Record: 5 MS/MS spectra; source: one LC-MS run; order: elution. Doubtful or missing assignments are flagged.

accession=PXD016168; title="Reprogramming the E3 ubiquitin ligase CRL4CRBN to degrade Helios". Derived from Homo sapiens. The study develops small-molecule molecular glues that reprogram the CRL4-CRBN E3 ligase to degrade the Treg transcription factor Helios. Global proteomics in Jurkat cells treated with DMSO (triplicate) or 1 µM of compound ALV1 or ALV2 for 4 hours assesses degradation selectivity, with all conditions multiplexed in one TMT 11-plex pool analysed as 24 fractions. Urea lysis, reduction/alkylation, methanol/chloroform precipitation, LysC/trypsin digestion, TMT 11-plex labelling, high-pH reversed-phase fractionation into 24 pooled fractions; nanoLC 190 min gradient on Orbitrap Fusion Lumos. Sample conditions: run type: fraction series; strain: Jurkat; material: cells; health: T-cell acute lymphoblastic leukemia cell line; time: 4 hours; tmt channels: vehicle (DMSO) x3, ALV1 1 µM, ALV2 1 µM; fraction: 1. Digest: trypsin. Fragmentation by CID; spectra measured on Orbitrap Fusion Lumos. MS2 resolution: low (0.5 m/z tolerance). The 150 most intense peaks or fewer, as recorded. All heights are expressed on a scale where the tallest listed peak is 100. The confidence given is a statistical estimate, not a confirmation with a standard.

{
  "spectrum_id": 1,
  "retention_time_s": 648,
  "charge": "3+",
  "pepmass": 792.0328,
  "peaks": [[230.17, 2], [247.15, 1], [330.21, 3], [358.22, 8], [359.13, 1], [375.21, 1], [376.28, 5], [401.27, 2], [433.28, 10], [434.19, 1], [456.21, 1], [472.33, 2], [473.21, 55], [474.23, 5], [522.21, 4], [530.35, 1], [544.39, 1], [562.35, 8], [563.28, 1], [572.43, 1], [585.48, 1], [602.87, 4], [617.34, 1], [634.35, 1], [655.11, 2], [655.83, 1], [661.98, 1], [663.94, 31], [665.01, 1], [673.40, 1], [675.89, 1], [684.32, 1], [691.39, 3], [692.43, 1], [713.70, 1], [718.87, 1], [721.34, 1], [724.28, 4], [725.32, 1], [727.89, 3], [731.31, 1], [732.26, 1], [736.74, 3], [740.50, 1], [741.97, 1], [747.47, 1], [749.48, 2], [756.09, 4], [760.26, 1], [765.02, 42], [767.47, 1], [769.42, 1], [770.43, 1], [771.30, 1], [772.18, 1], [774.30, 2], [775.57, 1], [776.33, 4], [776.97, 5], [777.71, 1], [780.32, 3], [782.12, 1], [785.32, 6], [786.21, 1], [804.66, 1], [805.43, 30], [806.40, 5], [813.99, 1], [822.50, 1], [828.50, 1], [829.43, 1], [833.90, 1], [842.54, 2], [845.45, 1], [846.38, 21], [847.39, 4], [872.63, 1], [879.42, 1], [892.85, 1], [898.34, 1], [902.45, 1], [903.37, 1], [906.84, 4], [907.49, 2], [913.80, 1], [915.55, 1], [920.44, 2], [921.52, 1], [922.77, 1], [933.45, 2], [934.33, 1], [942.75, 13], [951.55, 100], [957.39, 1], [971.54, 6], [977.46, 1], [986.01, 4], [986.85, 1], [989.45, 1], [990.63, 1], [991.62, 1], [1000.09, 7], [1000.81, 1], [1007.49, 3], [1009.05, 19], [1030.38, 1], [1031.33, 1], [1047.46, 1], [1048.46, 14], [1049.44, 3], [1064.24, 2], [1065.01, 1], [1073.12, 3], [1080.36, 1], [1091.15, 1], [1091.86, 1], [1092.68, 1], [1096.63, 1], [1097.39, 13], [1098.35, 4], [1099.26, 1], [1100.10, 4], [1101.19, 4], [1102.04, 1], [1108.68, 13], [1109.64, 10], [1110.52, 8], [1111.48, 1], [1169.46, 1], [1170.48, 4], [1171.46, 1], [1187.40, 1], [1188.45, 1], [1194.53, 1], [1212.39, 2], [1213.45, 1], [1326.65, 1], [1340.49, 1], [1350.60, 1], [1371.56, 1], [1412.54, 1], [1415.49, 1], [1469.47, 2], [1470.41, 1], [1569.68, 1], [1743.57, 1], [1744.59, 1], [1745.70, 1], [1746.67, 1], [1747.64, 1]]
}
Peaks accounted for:
951.55: y15²⁺
473.21: b2
765.02: y11²⁺
663.94: y9²⁺
805.43: y5
846.38: b6
1009.05: y16²⁺
1048.46: b8
942.75: y15-H2O²⁺ or y15-NH3²⁺
433.28: y2
358.22: b1
562.35: y3
785.32: b12²⁺
971.54: b15²⁺
806.40: y5 M+1
376.28: y1
474.23: b2 M+1
847.39: b6 M+1
776.33: b12-H2O²⁺
906.84: b14²⁺
1170.48: y8
602.87: b9²⁺
1049.44: b8 M+1
1007.49: y7
330.21: a1
691.39: y4
727.89: b11²⁺
920.44: y6
1171.46: y8 M+1
359.13: b1 M+1
563.28: y3 M+1
921.52: y6 M+1
434.19: y2 M+1
692.43: y4 M+1
Matches: {"(tmt)-QN(deam)GSNDSDRYSDNEEGK(tmt)": "90%", "(tmt)-QNGSN(deam)DSDRYSDNEEGK(tmt)": "5%"}
Same sequence; the site is what is uncertain.

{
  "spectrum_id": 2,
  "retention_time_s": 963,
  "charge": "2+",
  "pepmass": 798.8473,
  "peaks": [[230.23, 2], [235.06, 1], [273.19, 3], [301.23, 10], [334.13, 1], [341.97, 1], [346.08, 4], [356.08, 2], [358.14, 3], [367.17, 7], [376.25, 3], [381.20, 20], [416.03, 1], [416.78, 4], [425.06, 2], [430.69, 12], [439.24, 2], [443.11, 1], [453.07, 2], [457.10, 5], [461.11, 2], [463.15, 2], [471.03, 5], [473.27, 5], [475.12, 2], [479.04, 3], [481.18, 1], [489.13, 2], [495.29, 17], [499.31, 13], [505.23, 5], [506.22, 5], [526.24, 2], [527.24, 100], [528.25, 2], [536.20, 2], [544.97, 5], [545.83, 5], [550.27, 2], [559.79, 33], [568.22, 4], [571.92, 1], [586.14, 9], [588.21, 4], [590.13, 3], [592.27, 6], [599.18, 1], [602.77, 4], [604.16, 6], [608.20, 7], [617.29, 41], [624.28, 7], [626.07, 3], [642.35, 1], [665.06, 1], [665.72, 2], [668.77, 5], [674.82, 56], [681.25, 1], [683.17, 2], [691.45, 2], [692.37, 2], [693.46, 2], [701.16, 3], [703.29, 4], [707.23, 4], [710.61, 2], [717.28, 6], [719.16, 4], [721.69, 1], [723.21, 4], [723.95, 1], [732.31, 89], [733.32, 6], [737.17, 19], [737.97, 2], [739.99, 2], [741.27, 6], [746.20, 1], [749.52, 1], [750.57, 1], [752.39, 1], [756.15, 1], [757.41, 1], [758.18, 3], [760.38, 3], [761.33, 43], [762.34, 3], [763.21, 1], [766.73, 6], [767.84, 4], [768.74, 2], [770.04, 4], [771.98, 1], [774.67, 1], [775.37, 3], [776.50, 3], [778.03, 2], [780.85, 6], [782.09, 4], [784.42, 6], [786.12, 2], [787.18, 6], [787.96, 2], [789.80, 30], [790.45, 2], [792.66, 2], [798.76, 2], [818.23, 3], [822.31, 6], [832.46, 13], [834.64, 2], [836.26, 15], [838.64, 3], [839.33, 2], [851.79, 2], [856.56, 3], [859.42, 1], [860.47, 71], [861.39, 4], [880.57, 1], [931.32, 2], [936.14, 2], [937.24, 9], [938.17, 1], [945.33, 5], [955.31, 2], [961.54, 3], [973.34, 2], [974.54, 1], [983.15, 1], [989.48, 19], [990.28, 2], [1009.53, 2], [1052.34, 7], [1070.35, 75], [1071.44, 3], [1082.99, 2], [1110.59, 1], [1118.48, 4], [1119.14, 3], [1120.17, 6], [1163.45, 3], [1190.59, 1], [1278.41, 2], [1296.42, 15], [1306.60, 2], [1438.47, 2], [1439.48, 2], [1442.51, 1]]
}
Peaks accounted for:
527.24: b3
732.31: b11²⁺
1070.35: y9
860.47: b6
674.82: b10²⁺
761.33: b5
617.29: b9²⁺
559.79: b8²⁺
789.80: prec-H2O²⁺
381.20: b2-NH3
989.48: b7
737.17: y6
495.29: b7²⁺
1296.42: y11
836.26: y7
499.31: a3
832.46: a6
430.69: b6²⁺
301.23: b1
624.28: b4
1052.34: y9-H2O
608.20: y5
1118.48: b8
346.08: y3-H2O
861.39: b6 M+1
719.16: y6-H2O
479.04: y4
1071.44: y9 M+1
818.23: y7-H2O
273.19: a1
762.34: b5 M+1
590.13: y5-H2O
961.54: a7
461.11: y4-H2O
973.34: y8
528.25: b3 M+1
974.54: y8 M+1
Matches: {"(tmt)-APEPHVEEDDDD": "99%"}

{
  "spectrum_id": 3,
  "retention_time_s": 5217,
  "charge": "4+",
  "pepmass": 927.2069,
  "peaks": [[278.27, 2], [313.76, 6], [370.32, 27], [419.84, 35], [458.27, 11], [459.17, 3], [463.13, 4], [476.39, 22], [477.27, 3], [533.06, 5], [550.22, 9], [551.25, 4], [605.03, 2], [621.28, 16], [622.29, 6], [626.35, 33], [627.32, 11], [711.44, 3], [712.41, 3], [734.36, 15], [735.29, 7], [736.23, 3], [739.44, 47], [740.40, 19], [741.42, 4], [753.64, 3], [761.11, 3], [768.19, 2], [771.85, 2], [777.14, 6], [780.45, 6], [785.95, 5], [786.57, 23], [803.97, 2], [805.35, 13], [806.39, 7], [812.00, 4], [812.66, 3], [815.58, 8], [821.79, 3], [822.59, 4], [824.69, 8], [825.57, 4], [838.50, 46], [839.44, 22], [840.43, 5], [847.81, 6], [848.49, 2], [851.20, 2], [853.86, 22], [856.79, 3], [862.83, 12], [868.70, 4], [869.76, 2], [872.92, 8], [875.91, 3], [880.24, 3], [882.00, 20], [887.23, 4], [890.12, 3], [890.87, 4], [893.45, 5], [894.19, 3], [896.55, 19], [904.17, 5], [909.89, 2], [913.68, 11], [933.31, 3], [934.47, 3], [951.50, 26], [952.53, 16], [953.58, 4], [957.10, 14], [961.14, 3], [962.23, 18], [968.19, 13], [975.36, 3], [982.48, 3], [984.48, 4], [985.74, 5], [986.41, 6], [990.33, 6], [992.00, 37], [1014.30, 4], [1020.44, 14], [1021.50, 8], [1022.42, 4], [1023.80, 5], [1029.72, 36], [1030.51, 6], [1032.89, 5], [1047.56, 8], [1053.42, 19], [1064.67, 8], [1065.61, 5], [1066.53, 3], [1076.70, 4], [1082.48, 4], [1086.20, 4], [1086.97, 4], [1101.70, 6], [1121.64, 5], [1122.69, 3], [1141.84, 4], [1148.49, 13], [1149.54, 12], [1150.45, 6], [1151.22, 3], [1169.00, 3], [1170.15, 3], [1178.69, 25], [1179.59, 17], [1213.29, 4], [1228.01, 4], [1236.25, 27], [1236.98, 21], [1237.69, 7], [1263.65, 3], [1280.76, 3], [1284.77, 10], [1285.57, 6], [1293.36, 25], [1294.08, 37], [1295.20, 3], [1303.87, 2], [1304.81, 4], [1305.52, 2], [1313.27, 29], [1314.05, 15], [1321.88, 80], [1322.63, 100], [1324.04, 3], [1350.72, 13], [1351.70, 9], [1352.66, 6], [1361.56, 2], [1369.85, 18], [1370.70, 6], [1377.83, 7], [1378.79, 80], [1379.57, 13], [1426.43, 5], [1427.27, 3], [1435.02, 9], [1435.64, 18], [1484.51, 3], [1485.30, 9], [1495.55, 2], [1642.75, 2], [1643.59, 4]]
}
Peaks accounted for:
1321.88: y24²⁺
739.44: b5
838.50: b6
1029.72: y18²⁺
419.84: b6²⁺
626.35: b4
1236.25: y22²⁺
370.32: b5²⁺
951.50: b7
1178.69: y21²⁺
1293.36: y23²⁺
839.44: b6 M+1
476.39: b7²⁺
740.40: b5 M+1
621.28: y5
952.53: b7 M+1
734.36: y6
1020.44: y9
957.10: y26³⁺
805.35: y7
1350.72: b11
1148.49: y11
968.19: b25³⁺
1149.54: y11 M+1
627.32: b4 M+1
458.27: b2
1351.70: b11 M+1
550.22: y4
1435.02: y26²⁺
824.69: y22³⁺
1021.50: y9 M+1
1064.67: b8
735.29: y6 M+1
806.39: y7 M+1
622.29: y5 M+1
1065.61: b8 M+1
551.25: y4 M+1
463.13: y3
459.17: b2 M+1
1263.65: y12
1642.75: y15
Matches: {"(tmt)-NNPAIVIIGNN(deam)GQIHYDHQNDGASQALASC(cam)QR": "80%", "(tmt)-NNPAIVIIGN(deam)NGQIHYDHQNDGASQALASC(cam)QR": "15%"}
Same sequence; the site is what is uncertain.

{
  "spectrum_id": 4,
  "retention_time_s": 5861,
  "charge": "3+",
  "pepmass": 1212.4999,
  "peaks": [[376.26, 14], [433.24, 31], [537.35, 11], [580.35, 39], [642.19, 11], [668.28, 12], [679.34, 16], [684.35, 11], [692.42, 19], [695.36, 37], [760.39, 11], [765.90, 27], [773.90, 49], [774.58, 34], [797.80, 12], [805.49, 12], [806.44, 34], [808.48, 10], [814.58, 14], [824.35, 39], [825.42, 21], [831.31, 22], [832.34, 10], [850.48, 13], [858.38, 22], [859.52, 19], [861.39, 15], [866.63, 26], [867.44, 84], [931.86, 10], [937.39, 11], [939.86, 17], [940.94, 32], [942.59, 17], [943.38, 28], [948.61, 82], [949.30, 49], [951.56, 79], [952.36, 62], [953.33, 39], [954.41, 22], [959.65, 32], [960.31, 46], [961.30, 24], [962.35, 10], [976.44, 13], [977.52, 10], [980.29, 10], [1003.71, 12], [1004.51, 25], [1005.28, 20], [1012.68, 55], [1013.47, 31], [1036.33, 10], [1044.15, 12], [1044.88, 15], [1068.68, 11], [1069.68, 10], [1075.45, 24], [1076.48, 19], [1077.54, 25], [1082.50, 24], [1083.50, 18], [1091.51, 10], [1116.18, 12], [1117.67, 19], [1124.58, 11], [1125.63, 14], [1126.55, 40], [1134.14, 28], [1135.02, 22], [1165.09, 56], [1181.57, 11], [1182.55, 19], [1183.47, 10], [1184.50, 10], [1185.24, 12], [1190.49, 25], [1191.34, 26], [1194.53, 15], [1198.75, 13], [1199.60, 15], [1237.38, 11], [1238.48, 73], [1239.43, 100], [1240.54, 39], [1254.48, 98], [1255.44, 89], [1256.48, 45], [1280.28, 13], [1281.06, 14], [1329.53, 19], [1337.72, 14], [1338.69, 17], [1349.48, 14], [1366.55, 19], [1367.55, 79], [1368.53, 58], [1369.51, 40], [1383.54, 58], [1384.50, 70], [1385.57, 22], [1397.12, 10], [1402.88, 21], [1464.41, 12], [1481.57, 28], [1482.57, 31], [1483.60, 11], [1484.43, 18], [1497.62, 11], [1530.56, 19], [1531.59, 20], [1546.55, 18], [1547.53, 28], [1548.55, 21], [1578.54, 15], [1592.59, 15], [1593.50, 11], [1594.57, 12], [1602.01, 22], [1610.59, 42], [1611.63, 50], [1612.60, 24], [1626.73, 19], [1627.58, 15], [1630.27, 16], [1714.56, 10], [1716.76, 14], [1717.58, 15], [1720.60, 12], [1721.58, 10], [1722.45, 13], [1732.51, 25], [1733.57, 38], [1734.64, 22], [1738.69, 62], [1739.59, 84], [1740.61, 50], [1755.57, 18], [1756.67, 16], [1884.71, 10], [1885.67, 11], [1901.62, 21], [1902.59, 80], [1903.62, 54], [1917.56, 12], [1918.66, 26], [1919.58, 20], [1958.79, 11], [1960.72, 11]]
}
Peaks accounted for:
1254.48: y9
1255.44: y9 M+1
948.61: y14²⁺
1367.55: b9
951.56: b13²⁺
1238.48: b8
1738.69: b12
1383.54: y10
1368.53: b9 M+1
1012.68: y15²⁺
1611.63: b11 M+1
773.90: y11²⁺
960.31: b6
1610.59: b11
580.35: y3
824.35: y5
695.36: y4
433.24: y2
1482.57: b10 M+1
1481.57: b10
1134.14: y17²⁺
1190.49: b17²⁺
1082.50: y7
961.30: b6 M+1
1075.45: b7
831.31: b5
825.42: y5 M+1
1366.55: y10-NH3
692.42: y10²⁺
1076.48: b7 M+1
1546.55: y11
1083.50: y7 M+1
376.26: y1
1349.48: b9-H2O
1337.72: y20²⁺
668.28: b4
1181.57: b17-H2O²⁺
1958.79: b14
832.34: b5 M+1
Matches: {"(tmt)-SYGMYEDYENEQYGEYEGDEEEDM(ox)GK(tmt) via the M+2 peak": "98%"}

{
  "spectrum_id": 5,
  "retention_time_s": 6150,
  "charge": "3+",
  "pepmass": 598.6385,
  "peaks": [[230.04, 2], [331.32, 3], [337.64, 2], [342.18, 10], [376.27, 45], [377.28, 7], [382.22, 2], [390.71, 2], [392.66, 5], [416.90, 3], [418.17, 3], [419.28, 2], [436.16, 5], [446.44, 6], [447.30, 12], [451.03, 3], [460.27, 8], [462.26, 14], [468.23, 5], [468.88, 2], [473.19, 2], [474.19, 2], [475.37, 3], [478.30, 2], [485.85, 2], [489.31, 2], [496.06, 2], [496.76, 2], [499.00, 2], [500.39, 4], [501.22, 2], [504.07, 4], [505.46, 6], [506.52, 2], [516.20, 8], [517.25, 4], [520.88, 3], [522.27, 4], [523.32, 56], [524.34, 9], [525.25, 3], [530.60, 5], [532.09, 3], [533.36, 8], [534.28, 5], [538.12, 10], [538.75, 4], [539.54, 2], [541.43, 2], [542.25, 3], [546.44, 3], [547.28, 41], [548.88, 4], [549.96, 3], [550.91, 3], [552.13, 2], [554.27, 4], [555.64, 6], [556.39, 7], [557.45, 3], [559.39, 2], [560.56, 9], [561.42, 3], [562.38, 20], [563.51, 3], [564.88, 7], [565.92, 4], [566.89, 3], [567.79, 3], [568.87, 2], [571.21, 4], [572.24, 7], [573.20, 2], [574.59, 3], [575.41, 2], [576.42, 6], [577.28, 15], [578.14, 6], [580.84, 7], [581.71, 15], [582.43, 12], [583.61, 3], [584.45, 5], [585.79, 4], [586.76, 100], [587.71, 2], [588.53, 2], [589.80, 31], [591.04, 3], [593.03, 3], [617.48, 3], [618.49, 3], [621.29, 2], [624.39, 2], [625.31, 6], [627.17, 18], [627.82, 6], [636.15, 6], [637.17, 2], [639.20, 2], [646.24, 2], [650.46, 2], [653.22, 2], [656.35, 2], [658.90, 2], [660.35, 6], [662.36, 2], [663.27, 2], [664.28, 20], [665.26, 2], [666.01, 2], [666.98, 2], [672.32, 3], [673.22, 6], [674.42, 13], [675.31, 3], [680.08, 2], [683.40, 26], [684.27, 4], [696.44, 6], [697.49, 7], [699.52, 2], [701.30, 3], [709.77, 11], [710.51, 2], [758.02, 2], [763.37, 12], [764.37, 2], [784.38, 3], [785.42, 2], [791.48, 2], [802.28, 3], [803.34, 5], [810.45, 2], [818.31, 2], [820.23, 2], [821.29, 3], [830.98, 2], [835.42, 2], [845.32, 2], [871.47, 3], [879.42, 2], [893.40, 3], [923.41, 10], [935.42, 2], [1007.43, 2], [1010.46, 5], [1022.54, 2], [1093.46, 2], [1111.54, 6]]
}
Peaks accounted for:
523.32: y2
376.27: y1
547.28: b8-H2O²⁺
683.40: y3
627.17: b9-H2O²⁺
462.26: b6²⁺
763.37: b5
709.77: b10²⁺
923.41: b6
342.18: y3²⁺
524.34: y2 M+1
377.28: y1 M+1
1111.54: b8
1010.46: b7
684.27: y3 M+1
784.38: y4
871.47: y5
764.37: b5 M+1
785.42: y4 M+1
478.30: b2
Matches: {"(tmt)-TFN(deam)GIC(cam)STC(cam)FK(tmt)": "95%"}